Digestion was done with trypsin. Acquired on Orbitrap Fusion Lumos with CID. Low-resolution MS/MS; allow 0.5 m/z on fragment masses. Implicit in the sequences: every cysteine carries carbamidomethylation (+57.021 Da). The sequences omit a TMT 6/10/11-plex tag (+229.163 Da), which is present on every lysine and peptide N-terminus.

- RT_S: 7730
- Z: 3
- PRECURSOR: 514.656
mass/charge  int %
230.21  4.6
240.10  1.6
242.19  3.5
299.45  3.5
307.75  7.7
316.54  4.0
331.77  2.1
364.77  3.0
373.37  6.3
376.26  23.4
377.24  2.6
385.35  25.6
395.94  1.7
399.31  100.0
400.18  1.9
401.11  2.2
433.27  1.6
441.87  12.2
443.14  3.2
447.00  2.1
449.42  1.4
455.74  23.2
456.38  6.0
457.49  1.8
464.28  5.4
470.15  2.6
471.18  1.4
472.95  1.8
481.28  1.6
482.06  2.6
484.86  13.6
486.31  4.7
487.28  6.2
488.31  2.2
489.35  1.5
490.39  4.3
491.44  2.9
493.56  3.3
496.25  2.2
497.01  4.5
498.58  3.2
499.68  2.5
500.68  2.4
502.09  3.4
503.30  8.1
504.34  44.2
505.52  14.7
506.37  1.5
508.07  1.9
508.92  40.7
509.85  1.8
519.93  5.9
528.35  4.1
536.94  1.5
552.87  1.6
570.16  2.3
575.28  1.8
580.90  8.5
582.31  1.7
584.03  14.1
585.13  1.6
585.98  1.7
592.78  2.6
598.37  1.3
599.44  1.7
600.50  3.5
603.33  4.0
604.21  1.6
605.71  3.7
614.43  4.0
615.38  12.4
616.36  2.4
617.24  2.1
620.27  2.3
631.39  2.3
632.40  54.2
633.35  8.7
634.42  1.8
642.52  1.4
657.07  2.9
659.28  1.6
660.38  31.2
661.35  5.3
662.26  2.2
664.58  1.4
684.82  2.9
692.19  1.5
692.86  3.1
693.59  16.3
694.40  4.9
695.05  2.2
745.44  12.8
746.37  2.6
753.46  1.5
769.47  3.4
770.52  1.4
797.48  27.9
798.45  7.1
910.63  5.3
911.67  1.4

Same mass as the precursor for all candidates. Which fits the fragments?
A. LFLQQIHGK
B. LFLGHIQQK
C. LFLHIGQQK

Option: B; peptide: LFLGHIQQK. Ion matches (b and y): 8 for A, 18 for B and 12 for C.

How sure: 0.99
Peak annotations: 376.26 -> y(1), 504.34 -> y(2), 632.40 -> y(3), 745.44 -> y(4), 373.37 -> y(4)^2, 441.87 -> y(5)^2, 490.39 -> b(2), 603.33 -> b(3), 660.38 -> b(4), 797.48 -> b(5), 399.31 -> b(5)^2, 910.63 -> b(6), 455.74 -> b(6)^2, 584.03 -> b(8)^2, 486.31 -> y(2)-H2O, 487.28 -> y(2)-NH3, 615.38 -> y(3)-NH3, 508.92 -> precursor-H2O^3, 377.24 -> y(1) isotope, 488.31 -> y(2)-NH3 isotope, 505.52 -> y(2) isotope, 604.21 -> b(3) isotope, 616.36 -> y(3)-NH3 isotope, 633.35 -> y(3) isotope, 661.35 -> b(4) isotope, 746.37 -> y(4) isotope, 798.45 -> b(5) isotope, 911.67 -> b(6) isotope